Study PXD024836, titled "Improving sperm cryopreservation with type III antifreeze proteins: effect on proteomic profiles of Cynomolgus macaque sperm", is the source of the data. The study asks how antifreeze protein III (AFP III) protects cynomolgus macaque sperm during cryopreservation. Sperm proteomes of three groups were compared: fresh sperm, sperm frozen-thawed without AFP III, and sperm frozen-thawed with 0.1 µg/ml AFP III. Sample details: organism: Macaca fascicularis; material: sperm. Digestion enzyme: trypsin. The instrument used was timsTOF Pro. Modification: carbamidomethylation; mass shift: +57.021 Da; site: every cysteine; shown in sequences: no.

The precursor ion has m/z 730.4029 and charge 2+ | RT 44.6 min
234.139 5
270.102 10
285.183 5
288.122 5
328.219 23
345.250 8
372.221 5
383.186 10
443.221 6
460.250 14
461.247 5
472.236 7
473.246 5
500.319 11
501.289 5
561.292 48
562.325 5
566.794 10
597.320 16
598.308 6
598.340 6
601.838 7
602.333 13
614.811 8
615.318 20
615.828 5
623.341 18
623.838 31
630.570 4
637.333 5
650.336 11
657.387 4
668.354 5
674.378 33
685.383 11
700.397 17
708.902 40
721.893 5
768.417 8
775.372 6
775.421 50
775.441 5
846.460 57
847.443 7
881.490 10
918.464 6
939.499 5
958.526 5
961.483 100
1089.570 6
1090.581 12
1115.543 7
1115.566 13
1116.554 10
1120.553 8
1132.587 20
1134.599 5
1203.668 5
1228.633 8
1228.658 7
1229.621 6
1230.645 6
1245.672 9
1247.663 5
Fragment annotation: y9 961.483, y8 846.460, y7 775.421, y5 561.292, y6 674.378, b3 328.219, y10 1132.587, y11²⁺ 623.341, b5-NH3 597.320, y4 460.250, y10-NH3 1115.566, b6 685.383, b8-H2O 881.490, y10²⁺ 566.794, y11 1245.672, b7-H2O 768.417, y9-H2O²⁺ 472.236, y11-NH3 1228.658, y4-NH3 443.221, b6-NH3 668.354, precursor-NH3²⁺ 721.893, a6 657.387
Proposed sequence: TILK[+43.0058]DATLTGLDR - high, 90%
Modifications: carbamylation on K4; Precursor mass error: -8.9 ppm; Bonds covered: 8 of 12; Precursor neutral mass: 1458.791 Da